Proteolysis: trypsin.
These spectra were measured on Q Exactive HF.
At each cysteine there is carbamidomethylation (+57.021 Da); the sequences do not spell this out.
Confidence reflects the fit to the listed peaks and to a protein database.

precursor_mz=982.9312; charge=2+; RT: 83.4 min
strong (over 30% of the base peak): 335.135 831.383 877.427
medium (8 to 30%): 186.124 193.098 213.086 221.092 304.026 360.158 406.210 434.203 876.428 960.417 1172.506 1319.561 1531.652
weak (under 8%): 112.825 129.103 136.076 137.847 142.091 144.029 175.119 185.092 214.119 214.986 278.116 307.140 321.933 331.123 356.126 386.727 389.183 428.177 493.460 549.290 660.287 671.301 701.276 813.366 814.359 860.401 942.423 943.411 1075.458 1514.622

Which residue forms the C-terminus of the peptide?
Lysine (K)

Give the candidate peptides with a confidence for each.
GYNVPDFPDEPSNEQEK (almost certain)

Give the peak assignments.
129.103 -> y1-H2O; 136.076 -> imm(Y); 185.092 -> PS internal; 186.124 -> NV-CO internal; 193.098 -> a2; 213.086 -> PD internal; 214.119 -> NV internal; 221.092 -> b2; 307.140 -> a3; 331.123 -> SNE internal; 335.135 -> b3; 360.158 -> PDF internal; 406.210 -> a4; 428.177 -> EPSN internal; 434.203 -> b4; 660.287 -> y11^2+; 701.276 -> PDFPDE internal; 813.366 -> y7-H2O; 814.359 -> y7-NH3; 831.383 -> y7; 942.423 -> y8-H2O; 960.417 -> y8; 1075.458 -> y9; 1172.506 -> y10; 1319.561 -> y11; 1514.622 -> y13-NH3; 1531.652 -> y13

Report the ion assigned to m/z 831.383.
m/z: 831.383 | Ion: y7 | Description: the last 7 residues (PSNEQEK), charge 1+

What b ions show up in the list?
b2, b3 and b4.

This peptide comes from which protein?
Isocitrate dehydrogenase [NADP] (HCBAA847_2314, A0AAI8MQD2), residues 101 to 117 (other genes whose proteins hold it: 1).